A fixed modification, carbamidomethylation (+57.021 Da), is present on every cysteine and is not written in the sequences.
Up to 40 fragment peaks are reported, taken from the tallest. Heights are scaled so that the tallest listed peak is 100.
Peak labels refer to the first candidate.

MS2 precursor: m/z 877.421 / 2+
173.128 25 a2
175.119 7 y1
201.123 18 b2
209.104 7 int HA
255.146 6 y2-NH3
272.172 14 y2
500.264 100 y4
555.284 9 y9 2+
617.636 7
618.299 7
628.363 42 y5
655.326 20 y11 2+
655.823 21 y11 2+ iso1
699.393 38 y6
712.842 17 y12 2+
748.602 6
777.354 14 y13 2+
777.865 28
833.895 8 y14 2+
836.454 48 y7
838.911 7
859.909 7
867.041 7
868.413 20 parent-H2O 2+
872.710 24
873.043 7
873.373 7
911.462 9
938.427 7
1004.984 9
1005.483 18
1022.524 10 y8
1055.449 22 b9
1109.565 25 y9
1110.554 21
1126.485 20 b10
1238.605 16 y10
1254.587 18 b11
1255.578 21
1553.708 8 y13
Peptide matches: {"SIEDAESWHAKPMPR": 0.99}
Formula: C76H116N22O24S
Bonds covered: 13 of 14
Observed mass: 1752.827 Da

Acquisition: The sample was prepared from Homo sapiens. Precursors were fragmented using HCD.